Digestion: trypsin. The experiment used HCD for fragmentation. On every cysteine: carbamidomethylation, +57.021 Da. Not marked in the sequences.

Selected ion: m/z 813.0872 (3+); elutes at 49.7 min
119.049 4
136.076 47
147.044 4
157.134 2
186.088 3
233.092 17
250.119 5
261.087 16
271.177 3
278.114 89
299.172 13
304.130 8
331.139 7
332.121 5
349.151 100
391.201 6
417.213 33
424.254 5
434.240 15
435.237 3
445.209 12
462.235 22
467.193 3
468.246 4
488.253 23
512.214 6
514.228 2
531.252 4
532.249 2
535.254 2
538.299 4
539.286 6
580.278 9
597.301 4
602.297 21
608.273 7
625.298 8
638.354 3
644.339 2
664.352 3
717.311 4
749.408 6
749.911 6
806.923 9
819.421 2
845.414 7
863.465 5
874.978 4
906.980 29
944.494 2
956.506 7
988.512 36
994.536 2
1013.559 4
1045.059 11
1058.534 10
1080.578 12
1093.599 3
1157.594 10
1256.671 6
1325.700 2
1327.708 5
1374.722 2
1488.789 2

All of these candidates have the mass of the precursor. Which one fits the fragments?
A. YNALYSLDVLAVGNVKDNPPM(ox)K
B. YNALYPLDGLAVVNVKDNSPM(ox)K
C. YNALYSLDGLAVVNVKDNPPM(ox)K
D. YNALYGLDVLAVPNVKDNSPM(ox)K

C = YNALYSLDGLAVVNVKDNPPM(ox)K. Match counts for b and y ions: 18 for A, 9 for B, 21 for C and 9 for D.

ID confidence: 0.99
Annotated peaks:
y3 +PM(ox)K	391.201
y4 +P	488.253
y5 +N	602.297
y7 +KD	845.414
y8 +V	944.494
y9 +N	1058.534
y10 +V	1157.594
y11 +V	1256.671
y12 +A	1327.708
y12^2+	664.352
y14^2+ +GL	749.408
y15^2+ +D	806.923
y16^2+ +L	863.465
y17^2+ +S	906.980
y18^2+ +Y	988.512
y19^2+ +L	1045.059
y20^2+ +A	1080.578
b2 +YN	278.114
b3 +A	349.151
b4 +L	462.235
b5 +Y	625.298
y4-64	424.254
y5-64	538.299
y9-64	994.536
y10-64	1093.599
y17-64^2+	874.978
b2-17	261.087
b3-18	331.139
b3-17	332.121
b4-17	445.209
b5-17	608.273
a2	250.119
a4	434.240
a5	597.301
internal-NA	186.088
internal-NAL	299.172
Y immonium	136.076
y14^2+ M+1	749.911